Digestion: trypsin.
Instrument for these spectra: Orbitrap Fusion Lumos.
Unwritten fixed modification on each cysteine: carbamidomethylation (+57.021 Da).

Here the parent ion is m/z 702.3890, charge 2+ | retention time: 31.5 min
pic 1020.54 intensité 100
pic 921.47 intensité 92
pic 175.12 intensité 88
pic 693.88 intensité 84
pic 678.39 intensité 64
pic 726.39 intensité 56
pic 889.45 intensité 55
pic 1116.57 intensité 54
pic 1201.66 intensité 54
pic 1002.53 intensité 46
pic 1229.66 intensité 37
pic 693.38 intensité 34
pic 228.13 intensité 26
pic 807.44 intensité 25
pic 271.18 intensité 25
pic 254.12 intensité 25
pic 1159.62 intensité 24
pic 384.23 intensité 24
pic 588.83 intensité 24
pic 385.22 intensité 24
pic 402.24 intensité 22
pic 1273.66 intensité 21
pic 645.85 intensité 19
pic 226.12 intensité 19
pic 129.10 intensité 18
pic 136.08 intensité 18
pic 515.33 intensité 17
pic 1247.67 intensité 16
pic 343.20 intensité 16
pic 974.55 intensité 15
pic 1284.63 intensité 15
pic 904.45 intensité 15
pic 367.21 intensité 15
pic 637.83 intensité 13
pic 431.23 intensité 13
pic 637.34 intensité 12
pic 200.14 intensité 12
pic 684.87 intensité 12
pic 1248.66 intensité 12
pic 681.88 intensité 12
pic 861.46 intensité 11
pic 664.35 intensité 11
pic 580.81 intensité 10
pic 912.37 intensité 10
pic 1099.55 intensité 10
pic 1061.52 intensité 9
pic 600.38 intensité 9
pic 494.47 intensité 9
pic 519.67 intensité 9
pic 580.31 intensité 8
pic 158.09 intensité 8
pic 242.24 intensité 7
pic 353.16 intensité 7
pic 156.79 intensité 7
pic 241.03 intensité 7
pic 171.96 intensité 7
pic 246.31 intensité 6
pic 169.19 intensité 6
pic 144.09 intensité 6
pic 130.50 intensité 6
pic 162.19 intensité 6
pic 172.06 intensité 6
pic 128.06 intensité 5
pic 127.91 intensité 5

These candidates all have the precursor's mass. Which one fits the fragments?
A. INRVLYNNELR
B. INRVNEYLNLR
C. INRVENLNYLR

B. Match counts for b and y ions: 9 for A, 16 for B and 11 for C.

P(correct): 99%
Fragment ions: 136.08 [imm Y] | 158.09 [y1-NH3] | 175.12 [y1] | 200.14 [a2] | 228.13 [b2] | 271.18 [y2-NH3] | 367.21 [b3-NH3] | 384.23 [b3] | 385.22 [y3-NH3] | 402.24 [y3] | 515.33 [y4] | 580.31 [b5-NH3] | 588.83 [y9 2+] | 637.34 [y10-NH3 2+] | 637.83 [y10-NH3 2+ isotope] | 645.85 [y10 2+] | 678.39 [y5] | 693.38 [p-H2O 2+] | 693.88 [p-NH3 2+] | 726.39 [b6] | 807.44 [y6] | 861.46 [a7] | 889.45 [b7] | 904.45 [y7-NH3] | 921.47 [y7] | 1002.53 [b8] | 1020.54 [y8] | 1099.55 [b9-NH3] | 1116.57 [b9] | 1159.62 [y9-NH3] | 1201.66 [a10] | 1229.66 [b10] | 1273.66 [y10-NH3]